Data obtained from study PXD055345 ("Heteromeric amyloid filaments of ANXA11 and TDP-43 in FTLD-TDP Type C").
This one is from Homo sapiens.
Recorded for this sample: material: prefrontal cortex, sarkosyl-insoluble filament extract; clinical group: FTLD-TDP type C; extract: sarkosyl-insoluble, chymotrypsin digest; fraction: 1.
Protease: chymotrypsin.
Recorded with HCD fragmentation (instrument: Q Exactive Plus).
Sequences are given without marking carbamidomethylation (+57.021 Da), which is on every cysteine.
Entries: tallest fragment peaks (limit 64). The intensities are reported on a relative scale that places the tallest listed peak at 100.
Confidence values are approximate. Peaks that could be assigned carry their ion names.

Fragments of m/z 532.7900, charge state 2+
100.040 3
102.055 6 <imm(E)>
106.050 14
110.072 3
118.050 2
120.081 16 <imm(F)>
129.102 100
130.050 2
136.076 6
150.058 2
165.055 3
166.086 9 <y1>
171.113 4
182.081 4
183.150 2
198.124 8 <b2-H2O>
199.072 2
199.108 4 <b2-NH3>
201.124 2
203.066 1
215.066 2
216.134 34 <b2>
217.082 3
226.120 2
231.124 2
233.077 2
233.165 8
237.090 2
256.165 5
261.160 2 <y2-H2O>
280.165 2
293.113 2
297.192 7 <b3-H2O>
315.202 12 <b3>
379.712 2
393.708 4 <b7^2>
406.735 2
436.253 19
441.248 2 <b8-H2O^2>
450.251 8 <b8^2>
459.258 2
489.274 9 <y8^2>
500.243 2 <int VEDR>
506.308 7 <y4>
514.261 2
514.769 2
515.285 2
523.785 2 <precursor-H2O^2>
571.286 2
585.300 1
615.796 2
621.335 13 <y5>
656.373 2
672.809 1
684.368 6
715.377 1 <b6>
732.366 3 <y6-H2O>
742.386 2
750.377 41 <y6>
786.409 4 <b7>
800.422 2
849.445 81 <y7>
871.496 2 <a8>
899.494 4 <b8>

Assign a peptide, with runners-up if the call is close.
SKVEDRAIF
Confidence: very high

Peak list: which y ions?
y1, y4, y5, y6, y7 and y8.

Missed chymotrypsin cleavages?
The peptide contains none.